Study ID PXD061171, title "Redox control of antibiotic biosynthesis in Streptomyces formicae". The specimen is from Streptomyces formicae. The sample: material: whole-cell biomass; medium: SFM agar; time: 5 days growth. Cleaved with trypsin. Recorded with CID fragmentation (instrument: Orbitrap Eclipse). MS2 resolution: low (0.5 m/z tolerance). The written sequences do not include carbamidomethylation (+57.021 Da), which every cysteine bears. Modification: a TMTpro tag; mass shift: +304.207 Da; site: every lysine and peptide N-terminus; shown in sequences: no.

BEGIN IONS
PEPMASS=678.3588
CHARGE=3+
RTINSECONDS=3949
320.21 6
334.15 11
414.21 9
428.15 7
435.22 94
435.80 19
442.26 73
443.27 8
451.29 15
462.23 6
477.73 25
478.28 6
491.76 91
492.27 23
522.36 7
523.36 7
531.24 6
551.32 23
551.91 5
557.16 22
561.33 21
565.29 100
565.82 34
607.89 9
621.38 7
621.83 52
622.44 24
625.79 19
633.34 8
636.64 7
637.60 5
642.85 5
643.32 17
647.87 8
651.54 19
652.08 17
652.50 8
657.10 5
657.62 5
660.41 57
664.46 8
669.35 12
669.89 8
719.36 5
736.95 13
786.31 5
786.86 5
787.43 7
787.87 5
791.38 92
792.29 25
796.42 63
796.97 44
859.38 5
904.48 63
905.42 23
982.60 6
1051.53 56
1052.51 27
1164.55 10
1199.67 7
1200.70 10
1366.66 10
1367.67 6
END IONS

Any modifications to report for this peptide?
No, there is none to report.

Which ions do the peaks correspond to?
m/z 565.29: b7^2
m/z 435.22: b5^2
m/z 791.38: y7
m/z 491.76: b6^2
m/z 442.26: b1
m/z 904.48: y8
m/z 796.42: y14^2
m/z 1051.53: y9
m/z 621.83: b8^2
m/z 1052.51: y9+i
m/z 792.29: y7+i
m/z 905.42: y8+i
m/z 561.33: y5
m/z 736.95: b10^2
m/z 334.15: b3^2
m/z 1164.55: y10
m/z 1366.66: y12
m/z 414.21: a1
m/z 443.27: b1+i
m/z 787.43: y14-H2O^2
m/z 462.23: y4
m/z 1367.67: y12+i
m/z 982.60: b6
m/z 786.31: b11^2

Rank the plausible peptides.
  HPQSDIFLDDVTVSR [0.99]